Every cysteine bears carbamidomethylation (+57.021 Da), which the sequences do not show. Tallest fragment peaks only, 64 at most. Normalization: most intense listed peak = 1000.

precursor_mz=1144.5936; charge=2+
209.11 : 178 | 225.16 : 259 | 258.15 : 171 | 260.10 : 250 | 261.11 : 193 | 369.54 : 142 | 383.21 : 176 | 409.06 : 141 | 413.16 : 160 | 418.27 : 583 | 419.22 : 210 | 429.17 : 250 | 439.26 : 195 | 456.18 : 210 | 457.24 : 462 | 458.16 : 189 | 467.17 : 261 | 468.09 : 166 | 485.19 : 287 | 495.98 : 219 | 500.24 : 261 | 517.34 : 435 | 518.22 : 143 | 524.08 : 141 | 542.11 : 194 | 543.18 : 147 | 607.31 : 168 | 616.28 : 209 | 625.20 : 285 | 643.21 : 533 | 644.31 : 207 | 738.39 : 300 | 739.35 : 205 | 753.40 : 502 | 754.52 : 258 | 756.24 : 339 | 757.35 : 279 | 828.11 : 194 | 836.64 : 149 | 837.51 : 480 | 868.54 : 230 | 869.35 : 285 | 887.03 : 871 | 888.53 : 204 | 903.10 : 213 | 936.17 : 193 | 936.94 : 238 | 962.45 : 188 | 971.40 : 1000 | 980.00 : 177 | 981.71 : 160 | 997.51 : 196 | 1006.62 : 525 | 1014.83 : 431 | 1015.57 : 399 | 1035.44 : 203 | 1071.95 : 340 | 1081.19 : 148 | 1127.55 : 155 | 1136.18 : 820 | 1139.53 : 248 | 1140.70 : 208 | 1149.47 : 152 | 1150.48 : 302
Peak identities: y2 (260.10), y4 (418.27), y5 (517.34), y6 (616.28), y7 (753.40), y8 (868.54), y9 (981.71), y11 (1139.53), y18 2+ (971.40), b4 (485.19), b5 (542.11), b6 (643.21), b7 (756.24), b10 (1149.47), y5-NH3 (500.24), b4-H2O (467.17), b5-H2O (524.08), b6-H2O (625.20), b7-H2O (738.39), b8-H2O (869.35), a4 (457.24), y19 2+ or b19 2+ (1014.83), y4 M+1 (419.22), y5 M+1 (518.22), b6 M+1 (644.31), y7 M+1 (754.52), y11 M+1 (1140.70)
Proposed peptides:
1) IFSHGTLMFDSAIDHVVSALK [99%]
Calculated monoisotopic mass: 2287.1671 Da
Error: +2.4 ppm
Source protein: Lipoate-protein ligase LplJ (lplJ, O07608)
Protein's organism: Bacillus subtilis
Observed mass: 2287.173 Da
Residues whose order the peaks leave open: I1-S3, M8-D10, S11-A12, S18-A19, L20-K21

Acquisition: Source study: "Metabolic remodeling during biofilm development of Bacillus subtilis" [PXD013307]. The sample derives from Bacillus subtilis subsp. subtilis NCIB 3610 = ATCC 6051 = DSM 10. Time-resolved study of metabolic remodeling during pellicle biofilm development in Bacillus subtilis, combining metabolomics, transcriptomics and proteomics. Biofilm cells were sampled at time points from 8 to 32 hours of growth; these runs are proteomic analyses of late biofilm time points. Sample details: strain: NCIB 3610; material: pellicle biofilm cells; time: 28 h. Protein digestion was performed with trypsin. Precursor fragmentation: HCD. Fragment tolerance: 0.5 m/z.